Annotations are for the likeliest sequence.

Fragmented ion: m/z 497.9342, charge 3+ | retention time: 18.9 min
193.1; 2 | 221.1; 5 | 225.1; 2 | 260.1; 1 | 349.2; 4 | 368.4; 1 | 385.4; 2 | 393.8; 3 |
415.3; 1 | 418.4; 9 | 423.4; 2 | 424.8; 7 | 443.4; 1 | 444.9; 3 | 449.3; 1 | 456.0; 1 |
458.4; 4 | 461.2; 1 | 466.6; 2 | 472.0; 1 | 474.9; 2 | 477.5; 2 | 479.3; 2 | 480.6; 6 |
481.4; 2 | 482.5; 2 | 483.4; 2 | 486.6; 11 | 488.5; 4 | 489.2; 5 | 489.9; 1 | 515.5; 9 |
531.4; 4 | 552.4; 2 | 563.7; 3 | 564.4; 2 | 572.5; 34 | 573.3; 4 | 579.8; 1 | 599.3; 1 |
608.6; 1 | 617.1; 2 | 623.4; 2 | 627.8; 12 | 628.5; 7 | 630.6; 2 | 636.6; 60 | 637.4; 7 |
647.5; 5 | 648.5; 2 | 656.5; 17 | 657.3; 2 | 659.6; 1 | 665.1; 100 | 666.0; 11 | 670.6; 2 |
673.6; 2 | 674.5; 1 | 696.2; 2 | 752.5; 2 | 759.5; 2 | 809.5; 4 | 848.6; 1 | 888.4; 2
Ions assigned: 418.4 y4; 531.4 y5; 393.8 y7²⁺; 458.4 y8²⁺; 515.5 y9²⁺; 572.5 y10²⁺; 636.6 y11²⁺; 665.1 y12²⁺; 221.1 b2; 349.2 b3; 617.1 b11²⁺; 627.8 y11-H2O²⁺ or y11-NH3²⁺
Hits:
- YGQNNERVITGLK: 99%
Modified residues: none | Elemental formula: C64H106N20O21 | Theoretical neutral mass: 1490.7841 Da | Precursor error: -2.3 ppm | Share of listed intensity explained: 61% | Bond coverage: 9 of 12 | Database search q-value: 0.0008 | Taxon: Bacillus subtilis | Measured neutral mass: 1490.781 Da

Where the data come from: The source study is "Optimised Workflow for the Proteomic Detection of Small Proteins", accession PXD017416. This one is from Bacillus subtilis subsp. subtilis str. 168. Experimental condition: strain: 168 trp+; material: cells (intracellular proteins); extract: Lys-C digest; method: LTQ Orbitrap Elite, CID. Spectra were acquired by CID fragmentation. MS2 resolution: low (0.5 m/z tolerance).